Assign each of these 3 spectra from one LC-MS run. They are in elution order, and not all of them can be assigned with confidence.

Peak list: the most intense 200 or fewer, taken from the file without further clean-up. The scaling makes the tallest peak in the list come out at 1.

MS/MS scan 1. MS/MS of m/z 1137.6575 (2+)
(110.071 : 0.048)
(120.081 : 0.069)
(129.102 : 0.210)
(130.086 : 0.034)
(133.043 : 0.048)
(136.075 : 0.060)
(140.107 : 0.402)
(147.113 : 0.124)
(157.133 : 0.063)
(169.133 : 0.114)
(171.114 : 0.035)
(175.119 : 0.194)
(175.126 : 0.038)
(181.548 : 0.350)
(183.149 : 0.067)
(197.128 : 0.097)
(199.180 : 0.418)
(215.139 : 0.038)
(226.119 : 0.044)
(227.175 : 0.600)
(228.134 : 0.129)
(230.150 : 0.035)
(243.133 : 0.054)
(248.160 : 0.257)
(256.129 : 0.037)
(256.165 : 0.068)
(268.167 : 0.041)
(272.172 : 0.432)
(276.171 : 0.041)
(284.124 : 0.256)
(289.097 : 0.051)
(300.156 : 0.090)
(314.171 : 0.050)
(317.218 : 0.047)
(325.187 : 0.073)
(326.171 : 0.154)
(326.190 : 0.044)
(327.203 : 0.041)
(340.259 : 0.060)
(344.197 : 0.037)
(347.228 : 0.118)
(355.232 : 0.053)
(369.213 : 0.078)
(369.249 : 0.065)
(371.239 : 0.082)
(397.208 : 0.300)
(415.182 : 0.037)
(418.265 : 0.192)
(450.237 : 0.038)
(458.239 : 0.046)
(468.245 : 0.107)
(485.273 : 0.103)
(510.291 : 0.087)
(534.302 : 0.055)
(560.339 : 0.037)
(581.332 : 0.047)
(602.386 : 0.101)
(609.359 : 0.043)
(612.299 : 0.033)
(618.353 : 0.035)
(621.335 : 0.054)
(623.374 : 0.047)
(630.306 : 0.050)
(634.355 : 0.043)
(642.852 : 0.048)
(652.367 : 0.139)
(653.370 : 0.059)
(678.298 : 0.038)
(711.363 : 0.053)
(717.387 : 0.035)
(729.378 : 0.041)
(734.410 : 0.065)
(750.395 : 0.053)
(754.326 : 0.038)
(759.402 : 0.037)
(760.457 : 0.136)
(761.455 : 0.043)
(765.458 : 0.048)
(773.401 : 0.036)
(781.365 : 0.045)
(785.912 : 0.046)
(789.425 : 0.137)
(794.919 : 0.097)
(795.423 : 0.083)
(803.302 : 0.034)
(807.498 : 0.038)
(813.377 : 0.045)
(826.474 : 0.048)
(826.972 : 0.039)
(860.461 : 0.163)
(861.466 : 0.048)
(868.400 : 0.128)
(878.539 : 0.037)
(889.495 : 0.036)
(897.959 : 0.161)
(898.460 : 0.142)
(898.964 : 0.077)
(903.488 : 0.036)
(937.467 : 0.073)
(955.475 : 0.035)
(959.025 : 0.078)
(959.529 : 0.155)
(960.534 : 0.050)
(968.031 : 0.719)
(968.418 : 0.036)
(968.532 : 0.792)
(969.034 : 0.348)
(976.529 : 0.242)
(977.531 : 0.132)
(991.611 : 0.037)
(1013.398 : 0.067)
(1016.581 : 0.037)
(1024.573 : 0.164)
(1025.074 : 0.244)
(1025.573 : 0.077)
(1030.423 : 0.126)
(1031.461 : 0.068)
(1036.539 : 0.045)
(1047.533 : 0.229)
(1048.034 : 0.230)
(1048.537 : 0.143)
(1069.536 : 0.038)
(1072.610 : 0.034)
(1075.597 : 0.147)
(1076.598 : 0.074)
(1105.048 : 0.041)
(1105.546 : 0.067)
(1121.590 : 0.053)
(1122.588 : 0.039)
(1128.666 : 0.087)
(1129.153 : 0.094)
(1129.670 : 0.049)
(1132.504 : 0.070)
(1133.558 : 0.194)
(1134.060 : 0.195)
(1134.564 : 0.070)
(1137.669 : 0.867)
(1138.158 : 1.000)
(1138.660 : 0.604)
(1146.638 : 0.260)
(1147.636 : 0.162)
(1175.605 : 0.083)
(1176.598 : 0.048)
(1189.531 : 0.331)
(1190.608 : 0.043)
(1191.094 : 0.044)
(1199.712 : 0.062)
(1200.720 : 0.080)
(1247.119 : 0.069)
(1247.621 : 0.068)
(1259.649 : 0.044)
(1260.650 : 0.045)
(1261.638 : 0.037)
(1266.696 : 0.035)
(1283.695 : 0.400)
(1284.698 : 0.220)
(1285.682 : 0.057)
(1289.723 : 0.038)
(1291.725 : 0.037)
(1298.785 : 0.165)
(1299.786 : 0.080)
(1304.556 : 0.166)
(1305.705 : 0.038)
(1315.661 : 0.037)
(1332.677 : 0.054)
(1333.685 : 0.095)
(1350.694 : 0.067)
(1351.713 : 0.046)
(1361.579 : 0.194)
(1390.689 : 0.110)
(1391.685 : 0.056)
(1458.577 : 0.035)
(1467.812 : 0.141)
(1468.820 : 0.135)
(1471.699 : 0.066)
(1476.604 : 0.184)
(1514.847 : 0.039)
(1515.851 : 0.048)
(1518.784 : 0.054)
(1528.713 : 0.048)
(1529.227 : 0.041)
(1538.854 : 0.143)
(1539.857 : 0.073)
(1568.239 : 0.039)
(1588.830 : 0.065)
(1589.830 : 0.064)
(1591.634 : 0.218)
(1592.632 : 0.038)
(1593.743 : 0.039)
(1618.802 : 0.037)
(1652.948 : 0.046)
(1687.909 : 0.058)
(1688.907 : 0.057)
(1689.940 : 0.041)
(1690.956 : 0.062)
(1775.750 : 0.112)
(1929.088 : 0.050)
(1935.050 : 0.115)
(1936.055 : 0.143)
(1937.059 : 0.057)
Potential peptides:
1) LLLPGELAK(prop)HAVSEGTK(prop)AVTK, 0.90
Mods: propionylation on K9 and propionylation on K17 | Cleavages seen: 16 of 20 | Precursor neutral mass: 2273.300 Da
Peak annotations: 110.071 is imm H, 129.102 is y1-H2O, 130.086 is y1-NH3, 147.113 is y1, 199.180 is a2, 227.175 is b2, 230.150 is y2-H2O, 248.160 is y2, 268.167 is int(LPG), 284.124 is int(PGE), 300.156 is int(GEL), 314.171 is int(ELA), 340.259 is b3, 347.228 is y3, 355.232 is int(K(prop)AV), 369.249 is int(LAK(prop)), 397.208 is int(LPGE), 418.265 is y4, 468.245 is int(PGELA), 602.386 is y5, 623.374 is b6, 652.367 is int(PGELAK(prop)), 653.370 is int(PGELAK(prop)) isotope, 734.410 is y13++, 760.457 is y7, 761.455 is y7 isotope, 807.498 is b8, 826.474 is y15++, 826.972 is y15++ isotope, 889.495 is y8, 959.025 is y18-H2O++, 959.529 is y18-H2O++ isotope, 968.031 is y18++, 968.532 is y18++ isotope, 969.034 is y18++ 2nd isotope, 976.529 is y9, 977.531 is y9 isotope, 991.611 is b9, 1024.573 is y19++, 1025.074 is y19++ isotope, 1025.573 is y19++ 2nd isotope, 1072.610 is y20-NH3++, 1075.597 is y10, 1076.598 is y10 isotope, 1128.666 is b10, 1129.153 is prec-NH3++, 1129.670 is b10 isotope, 1146.638 is y11, 1147.636 is y11 isotope, 1199.712 is b11, 1200.720 is b11 isotope, 1283.695 is y12, 1284.698 is y12 isotope, 1298.785 is b12, 1299.786 is b12 isotope, 1467.812 is y13, 1468.820 is y13 isotope, 1514.847 is b14, 1515.851 is b14 isotope, 1538.854 is y14, 1539.857 is y14 isotope, 1935.050 is y18, 1936.055 is y18 isotope, 1937.059 is y18 2nd isotope

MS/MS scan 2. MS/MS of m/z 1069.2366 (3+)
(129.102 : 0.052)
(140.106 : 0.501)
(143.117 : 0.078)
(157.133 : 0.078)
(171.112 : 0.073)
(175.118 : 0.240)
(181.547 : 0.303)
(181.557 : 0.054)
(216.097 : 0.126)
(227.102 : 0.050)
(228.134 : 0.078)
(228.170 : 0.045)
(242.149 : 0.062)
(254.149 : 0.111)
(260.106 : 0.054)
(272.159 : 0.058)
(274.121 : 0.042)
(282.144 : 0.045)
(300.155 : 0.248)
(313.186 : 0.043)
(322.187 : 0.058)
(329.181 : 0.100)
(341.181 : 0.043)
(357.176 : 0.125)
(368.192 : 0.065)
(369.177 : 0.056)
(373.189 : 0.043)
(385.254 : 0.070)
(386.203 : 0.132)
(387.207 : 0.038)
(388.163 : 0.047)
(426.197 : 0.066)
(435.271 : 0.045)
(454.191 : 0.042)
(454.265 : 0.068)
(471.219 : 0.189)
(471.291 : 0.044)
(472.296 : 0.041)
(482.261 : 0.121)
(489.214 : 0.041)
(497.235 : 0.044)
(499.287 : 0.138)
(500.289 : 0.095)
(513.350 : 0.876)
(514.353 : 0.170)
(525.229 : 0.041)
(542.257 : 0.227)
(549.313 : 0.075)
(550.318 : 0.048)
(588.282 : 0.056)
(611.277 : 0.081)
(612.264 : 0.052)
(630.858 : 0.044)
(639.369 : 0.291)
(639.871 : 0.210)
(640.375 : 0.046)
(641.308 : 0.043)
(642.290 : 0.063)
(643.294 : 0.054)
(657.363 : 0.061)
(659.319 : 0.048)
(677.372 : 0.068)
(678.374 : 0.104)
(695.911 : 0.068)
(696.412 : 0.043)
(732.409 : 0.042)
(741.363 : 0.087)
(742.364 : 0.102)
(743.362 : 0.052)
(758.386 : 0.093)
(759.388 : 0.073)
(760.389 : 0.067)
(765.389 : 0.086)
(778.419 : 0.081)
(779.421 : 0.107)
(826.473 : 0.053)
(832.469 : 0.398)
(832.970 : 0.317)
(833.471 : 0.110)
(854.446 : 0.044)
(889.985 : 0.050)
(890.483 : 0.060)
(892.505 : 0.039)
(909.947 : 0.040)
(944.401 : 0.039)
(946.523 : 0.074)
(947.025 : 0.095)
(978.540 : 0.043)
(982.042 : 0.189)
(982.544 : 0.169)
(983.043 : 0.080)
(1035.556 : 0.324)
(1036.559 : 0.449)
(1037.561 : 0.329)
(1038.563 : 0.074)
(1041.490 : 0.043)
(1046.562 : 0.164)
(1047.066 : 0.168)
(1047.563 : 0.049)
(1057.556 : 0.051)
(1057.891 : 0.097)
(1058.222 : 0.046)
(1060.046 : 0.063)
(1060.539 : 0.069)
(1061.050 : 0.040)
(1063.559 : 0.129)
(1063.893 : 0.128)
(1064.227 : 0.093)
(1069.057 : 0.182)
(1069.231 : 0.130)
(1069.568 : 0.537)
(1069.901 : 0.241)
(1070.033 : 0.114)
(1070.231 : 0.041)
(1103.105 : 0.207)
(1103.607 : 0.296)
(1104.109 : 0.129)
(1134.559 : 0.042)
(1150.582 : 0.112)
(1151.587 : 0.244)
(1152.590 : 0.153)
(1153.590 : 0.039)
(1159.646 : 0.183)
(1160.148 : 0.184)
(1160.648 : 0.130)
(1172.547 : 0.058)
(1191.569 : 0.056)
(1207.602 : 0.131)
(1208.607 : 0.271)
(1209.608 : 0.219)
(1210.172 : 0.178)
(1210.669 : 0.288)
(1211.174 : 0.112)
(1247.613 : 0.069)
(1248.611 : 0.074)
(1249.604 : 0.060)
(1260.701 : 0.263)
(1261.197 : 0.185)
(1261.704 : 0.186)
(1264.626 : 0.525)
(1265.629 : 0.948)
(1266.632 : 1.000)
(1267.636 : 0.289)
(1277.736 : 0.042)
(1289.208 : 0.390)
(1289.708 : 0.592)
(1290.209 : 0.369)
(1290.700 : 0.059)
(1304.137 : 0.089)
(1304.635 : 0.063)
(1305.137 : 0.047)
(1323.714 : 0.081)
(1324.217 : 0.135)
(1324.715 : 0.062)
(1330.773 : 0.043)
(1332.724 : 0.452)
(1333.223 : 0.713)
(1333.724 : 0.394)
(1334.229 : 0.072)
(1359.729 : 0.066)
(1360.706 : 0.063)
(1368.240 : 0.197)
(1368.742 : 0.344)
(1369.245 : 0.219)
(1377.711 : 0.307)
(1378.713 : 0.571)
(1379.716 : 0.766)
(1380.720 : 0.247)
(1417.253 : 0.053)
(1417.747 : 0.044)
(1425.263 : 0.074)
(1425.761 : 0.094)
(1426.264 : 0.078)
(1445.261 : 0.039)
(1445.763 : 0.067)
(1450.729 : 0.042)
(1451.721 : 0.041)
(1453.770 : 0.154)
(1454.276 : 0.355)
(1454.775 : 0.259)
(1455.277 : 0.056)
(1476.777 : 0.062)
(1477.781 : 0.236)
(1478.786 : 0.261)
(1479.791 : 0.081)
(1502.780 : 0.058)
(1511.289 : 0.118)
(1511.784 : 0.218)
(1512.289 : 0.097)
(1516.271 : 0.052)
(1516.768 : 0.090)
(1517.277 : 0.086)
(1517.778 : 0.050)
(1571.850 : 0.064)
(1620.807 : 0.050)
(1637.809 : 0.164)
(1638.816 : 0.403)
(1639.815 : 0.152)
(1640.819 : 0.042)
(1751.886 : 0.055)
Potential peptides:
1) K(prop)DGNASGTTLLEALDC(cam)ILPPTRPTDKPLR, 0.90
Mods: propionylation on K1 and carbamidomethylation on C16 | Cleavages seen: 21 of 28 | Precursor neutral mass: 3204.688 Da
Peak annotations: 157.133 is a1, 175.118 is y1, 216.097 is int(ASG), 272.159 is a2, 282.144 is b2-H2O, 300.155 is b2, 329.181 is a3, 341.181 is int(DKP), 357.176 is b3, 385.254 is y3, 387.207 is int(C(cam)IL), 454.191 is b4-NH3, 454.265 is int(DKPL), 471.219 is b4, 513.350 is y4, 514.353 is y4 isotope, 525.229 is b5-NH3, 542.257 is b5, 549.313 is int(PPTRP), 550.318 is int(PPTRP) isotope, 611.277 is b6-H2O, 612.264 is b6-NH3, 630.858 is y11-NH3++, 639.369 is y11++, 639.871 is y11++ isotope, 640.375 is y11++ 2nd isotope, 695.911 is y12++, 696.412 is y12++ isotope, 826.473 is y7, 832.469 is y14++, 832.970 is y14++ isotope, 833.471 is y14++ 2nd isotope, 889.985 is y15++, 890.483 is y15++ isotope, 946.523 is y16++, 947.025 is y16++ isotope, 982.042 is y17++, 982.544 is y17++ isotope, 983.043 is y17++ 2nd isotope, 1046.562 is y18++, 1047.066 is y18++ isotope, 1047.563 is y18++ 2nd isotope, 1063.559 is prec-NH3+++, 1063.893 is prec-NH3+++ isotope, 1064.227 is prec-NH3+++ 2nd isotope, 1069.231 is prec+++, 1103.105 is y19++, 1103.607 is y19++ isotope, 1104.109 is y19++ 2nd isotope, 1159.646 is y20++, 1160.148 is y20++ isotope, 1160.648 is y20++ 2nd isotope, 1210.172 is y21++, 1210.669 is y21++ isotope, 1211.174 is y21++ 2nd isotope, 1260.701 is y22++, 1261.197 is y22++ isotope, 1261.704 is y22++ 2nd isotope, 1277.736 is y11, 1289.208 is y23++, 1289.708 is y23++ isotope, 1290.209 is y23++ 2nd isotope, 1290.700 is y23++ 3rd isotope, 1323.714 is y24-H2O++, 1324.217 is y24-H2O++ isotope, 1324.715 is y24-H2O++ 2nd isotope, 1332.724 is y24++, 1333.223 is y24++ isotope, 1333.724 is y24++ 2nd isotope, 1334.229 is y24++ 3rd isotope, 1359.729 is y25-NH3++, 1368.240 is y25++, 1368.742 is y25++ isotope, 1369.245 is y25++ 2nd isotope, 1425.263 is y26++, 1425.761 is y26++ isotope, 1426.264 is y26++ 2nd isotope, 1445.261 is y27-NH3++, 1445.763 is y27-NH3++ isotope, 1453.770 is y27++, 1454.276 is y27++ isotope, 1454.775 is y27++ 2nd isotope, 1455.277 is y27++ 3rd isotope, 1502.780 is y28-NH3++, 1511.289 is y28++, 1511.784 is y28++ isotope, 1512.289 is y28++ 2nd isotope

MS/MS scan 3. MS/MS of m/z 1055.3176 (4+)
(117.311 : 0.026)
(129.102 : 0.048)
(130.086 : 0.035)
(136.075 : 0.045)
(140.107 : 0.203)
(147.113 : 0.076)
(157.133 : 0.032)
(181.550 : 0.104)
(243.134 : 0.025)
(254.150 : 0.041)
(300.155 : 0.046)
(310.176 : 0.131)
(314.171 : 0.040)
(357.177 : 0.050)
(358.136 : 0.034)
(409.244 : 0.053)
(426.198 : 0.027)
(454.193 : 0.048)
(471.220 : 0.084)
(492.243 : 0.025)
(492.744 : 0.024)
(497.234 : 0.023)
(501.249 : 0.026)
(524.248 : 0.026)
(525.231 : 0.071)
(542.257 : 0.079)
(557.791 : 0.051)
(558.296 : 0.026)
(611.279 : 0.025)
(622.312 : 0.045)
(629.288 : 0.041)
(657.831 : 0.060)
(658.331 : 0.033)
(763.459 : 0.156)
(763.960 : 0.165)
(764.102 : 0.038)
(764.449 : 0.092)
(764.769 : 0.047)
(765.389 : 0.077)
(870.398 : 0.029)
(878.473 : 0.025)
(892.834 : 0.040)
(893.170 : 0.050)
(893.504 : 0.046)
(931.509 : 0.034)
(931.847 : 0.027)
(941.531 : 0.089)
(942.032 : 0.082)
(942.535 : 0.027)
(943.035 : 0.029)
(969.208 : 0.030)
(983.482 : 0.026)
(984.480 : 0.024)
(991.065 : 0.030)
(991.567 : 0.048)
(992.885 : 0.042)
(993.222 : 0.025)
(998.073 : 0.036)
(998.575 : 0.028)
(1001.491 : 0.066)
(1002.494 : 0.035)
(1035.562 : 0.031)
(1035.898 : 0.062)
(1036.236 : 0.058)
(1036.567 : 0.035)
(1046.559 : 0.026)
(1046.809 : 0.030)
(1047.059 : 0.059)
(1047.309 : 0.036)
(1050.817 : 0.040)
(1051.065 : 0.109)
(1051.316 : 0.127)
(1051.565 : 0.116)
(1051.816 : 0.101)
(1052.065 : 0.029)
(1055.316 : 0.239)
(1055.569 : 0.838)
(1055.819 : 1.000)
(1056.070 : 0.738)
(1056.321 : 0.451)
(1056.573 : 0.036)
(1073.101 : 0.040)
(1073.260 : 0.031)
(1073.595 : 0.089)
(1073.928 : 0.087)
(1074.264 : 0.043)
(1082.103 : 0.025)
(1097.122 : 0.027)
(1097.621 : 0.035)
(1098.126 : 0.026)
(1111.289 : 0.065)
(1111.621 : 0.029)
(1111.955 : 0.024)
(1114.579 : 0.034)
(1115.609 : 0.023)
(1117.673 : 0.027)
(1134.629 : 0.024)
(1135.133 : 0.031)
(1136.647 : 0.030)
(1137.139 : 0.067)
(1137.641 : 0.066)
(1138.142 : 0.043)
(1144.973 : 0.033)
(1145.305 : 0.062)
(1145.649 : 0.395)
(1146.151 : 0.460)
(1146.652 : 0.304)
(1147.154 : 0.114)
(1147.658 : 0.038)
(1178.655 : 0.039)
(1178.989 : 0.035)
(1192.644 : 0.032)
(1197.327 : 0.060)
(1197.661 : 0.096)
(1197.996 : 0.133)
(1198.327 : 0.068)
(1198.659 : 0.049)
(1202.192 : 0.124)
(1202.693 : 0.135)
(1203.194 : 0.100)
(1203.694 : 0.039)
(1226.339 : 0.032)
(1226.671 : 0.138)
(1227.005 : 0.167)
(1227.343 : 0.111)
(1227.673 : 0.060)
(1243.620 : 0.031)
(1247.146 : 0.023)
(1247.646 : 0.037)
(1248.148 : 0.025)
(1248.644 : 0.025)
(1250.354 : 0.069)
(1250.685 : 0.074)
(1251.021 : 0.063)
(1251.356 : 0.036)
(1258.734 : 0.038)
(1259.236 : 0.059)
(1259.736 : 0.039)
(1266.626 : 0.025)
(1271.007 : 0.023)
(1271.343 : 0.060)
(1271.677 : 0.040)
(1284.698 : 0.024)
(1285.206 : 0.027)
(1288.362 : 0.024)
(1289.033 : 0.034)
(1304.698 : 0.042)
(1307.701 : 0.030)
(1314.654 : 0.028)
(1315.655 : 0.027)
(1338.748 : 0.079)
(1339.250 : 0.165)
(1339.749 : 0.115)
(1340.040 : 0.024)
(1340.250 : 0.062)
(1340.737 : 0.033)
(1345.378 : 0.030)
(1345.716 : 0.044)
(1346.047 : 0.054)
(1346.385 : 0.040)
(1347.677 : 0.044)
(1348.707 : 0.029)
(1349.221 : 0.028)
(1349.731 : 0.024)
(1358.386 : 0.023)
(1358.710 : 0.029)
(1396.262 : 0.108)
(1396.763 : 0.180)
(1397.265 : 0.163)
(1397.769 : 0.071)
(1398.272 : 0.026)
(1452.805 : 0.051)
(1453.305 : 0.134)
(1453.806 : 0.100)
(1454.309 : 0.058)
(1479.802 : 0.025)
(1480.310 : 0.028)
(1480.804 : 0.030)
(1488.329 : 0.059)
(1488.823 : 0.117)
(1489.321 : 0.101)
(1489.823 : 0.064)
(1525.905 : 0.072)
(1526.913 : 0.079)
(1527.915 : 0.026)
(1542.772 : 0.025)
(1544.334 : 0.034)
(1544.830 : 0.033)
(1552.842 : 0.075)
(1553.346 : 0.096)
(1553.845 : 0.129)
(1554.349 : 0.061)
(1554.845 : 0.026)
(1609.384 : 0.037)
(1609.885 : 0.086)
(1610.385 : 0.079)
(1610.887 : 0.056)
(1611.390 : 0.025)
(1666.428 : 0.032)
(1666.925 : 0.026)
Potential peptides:
1) K(prop)DGNASGTTLLEALDC(cam)ILPPTRPTDK(prop)PLRLPLQDVYK, 0.80
2) (prop)-KDGNASGTTLLEALDC(cam)ILPPTRPTDK(prop)PLRLPLQDVYK, 0.05
The site of the modification is ambiguous.
Precursor neutral mass: 4217.241 Da
Peak annotations, taking the likeliest candidate: 129.102 is y1-H2O, 130.086 is y1-NH3, 136.075 is imm Y, 147.113 is y1, 157.133 is a1, 243.134 is int(LE), 300.155 is b2, 310.176 is y2, 314.171 is int(LEA), 357.177 is b3, 358.136 is int(DGNA), 409.244 is y3, 454.193 is b4-NH3, 471.220 is b4, 492.243 is b10-H2O++, 492.744 is b10-H2O++ isotope, 501.249 is b10++, 524.248 is b5-H2O, 525.231 is b5-NH3, 542.257 is b5, 557.791 is b11++, 558.296 is b11++ isotope, 611.279 is b6-H2O, 622.312 is b12++, 629.288 is b6, 657.831 is b13++, 658.331 is b13++ isotope, 763.459 is y12++, 763.960 is y12++ isotope, 764.102 is y19+++, 870.398 is b9-H2O, 892.834 is y22+++, 893.170 is y22+++ isotope, 893.504 is y22+++ 2nd isotope, 983.482 is b10-H2O, 984.480 is b10-H2O isotope, 998.073 is y16++, 998.575 is y16++ isotope, 1001.491 is b10, 1002.494 is b10 isotope, 1035.562 is y26+++, 1035.898 is y26+++ isotope, 1036.236 is y26+++ 2nd isotope, 1036.567 is y26+++ 3rd isotope, 1050.817 is prec-H2O++++, 1051.065 is prec-NH3++++, 1051.316 is prec-NH3++++ isotope, 1051.565 is prec-NH3++++ 2nd isotope, 1051.816 is prec-NH3++++ 3rd isotope, 1055.316 is prec++++, 1055.569 is prec++++ isotope, 1055.819 is prec++++ 2nd isotope, 1056.070 is prec++++ 3rd isotope, 1073.260 is y27+++, 1073.595 is y27+++ isotope, 1073.928 is y27+++ 2nd isotope, 1074.264 is y27+++ 3rd isotope, 1097.122 is y18++, 1097.621 is y18++ isotope, 1098.126 is y18++ 2nd isotope, 1114.579 is b11, 1136.647 is y19-H2O++, 1137.139 is y19-NH3++, 1137.641 is y19-NH3++ isotope, 1138.142 is y19-NH3++ 2nd isotope, 1145.649 is y19++, 1146.151 is y19++ isotope, 1146.652 is y19++ 2nd isotope, 1147.154 is y19++ 3rd isotope, 1197.327 is y31+++, 1197.661 is y31+++ isotope, 1197.996 is y31+++ 2nd isotope, 1198.327 is y31+++ 3rd isotope, 1202.192 is y20++, 1202.693 is y20++ isotope, 1203.194 is y20++ 2nd isotope, 1203.694 is y20++ 3rd isotope, 1226.339 is y32+++, 1243.620 is b12, 1258.734 is y21++, 1259.236 is y21++ isotope, 1259.736 is y21++ 2nd isotope, 1314.654 is b13, 1315.655 is b13 isotope, 1338.748 is y22++, 1339.250 is y22++ isotope, 1339.749 is y22++ 2nd isotope, 1340.250 is y22++ 3rd isotope, 1345.378 is y36+++, 1345.716 is y36+++ isotope, 1346.047 is y36+++ 2nd isotope, 1346.385 is y36+++ 3rd isotope, 1396.262 is y23++, 1396.763 is y23++ isotope, 1397.265 is y23++ 2nd isotope, 1397.769 is y23++ 3rd isotope, 1452.805 is y24++, 1453.305 is y24++ isotope, 1453.806 is y24++ 2nd isotope, 1454.309 is y24++ 3rd isotope, 1479.802 is y25-NH3++, 1480.310 is y25-NH3++ isotope, 1480.804 is y25-NH3++ 2nd isotope, 1488.329 is y25++, 1488.823 is y25++ isotope, 1489.321 is y25++ 2nd isotope, 1489.823 is y25++ 3rd isotope, 1525.905 is y12, 1526.913 is y12 isotope, 1527.915 is y12 2nd isotope, 1542.772 is b15, 1552.842 is y26++, 1553.346 is y26++ isotope, 1553.845 is y26++ 2nd isotope, 1554.349 is y26++ 3rd isotope, 1609.384 is y27++, 1609.885 is y27++ isotope, 1610.385 is y27++ 2nd isotope, 1610.887 is y27++ 3rd isotope

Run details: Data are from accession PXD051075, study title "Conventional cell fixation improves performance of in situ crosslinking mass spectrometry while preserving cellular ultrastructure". Species in the dataset: Escherichia coli and Homo sapiens. Sample conditions: strain: A549; material: cells; treatment: no fixation; dose: 1 mM labeling reagent; time: 30 min labeling; medium: Ham's F-12K with 10% FBS. Enzyme used for proteolysis: trypsin. Fragmentation: HCD; instrument: Orbitrap Eclipse.